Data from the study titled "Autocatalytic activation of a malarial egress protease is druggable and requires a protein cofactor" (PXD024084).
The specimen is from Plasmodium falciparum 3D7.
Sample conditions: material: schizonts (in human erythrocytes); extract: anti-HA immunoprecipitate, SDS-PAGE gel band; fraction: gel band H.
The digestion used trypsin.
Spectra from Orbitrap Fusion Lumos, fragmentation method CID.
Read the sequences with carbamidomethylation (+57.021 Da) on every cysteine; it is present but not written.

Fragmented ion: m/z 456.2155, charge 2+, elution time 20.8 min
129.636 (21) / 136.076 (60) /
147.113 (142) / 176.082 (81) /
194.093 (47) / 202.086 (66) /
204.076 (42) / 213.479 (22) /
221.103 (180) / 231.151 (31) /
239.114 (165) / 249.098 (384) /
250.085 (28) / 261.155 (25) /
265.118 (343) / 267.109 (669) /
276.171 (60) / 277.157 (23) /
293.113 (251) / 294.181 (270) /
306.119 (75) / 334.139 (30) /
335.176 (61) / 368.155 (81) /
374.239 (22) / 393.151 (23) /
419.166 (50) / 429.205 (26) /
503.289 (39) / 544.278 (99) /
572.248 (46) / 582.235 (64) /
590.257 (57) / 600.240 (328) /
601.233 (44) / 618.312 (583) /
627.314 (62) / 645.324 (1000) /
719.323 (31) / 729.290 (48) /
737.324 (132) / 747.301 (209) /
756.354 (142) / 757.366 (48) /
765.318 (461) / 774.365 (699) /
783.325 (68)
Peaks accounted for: 147.113 [y1 +K] | 294.181 [y2 +F] | 544.278 [y4 +SY] | 645.324 [y5 +T] | 774.365 [y6 +E] | 267.109 [b2 +HE] | 368.155 [b3 +T] | 765.318 [b6 +SYF] | 276.171 [y2-18] | 277.157 [y2-17] | 627.314 [y5-18] | 756.354 [y6-18] | 249.098 [b2-18] | 600.240 [b5-18] | 239.114 [a2] | 737.324 [a6] | 136.076 [Imm-Y]
Call: HETSYFK
Conf.: very strong, 98%
Chemical formula: C42H58N10O13 | Precursor error: -2.2 ppm | Explained intensity: 64% | Cleavages seen: 5 of 6 | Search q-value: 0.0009 | From protein: Serine-repeat antigen protein 6 (SERA6, Q9TY96) | Location: 754-760 | Protein's organism: Plasmodium falciparum | Peptide ends: one end was not made by the enzyme | Residues the ladder does not order: S4-Y5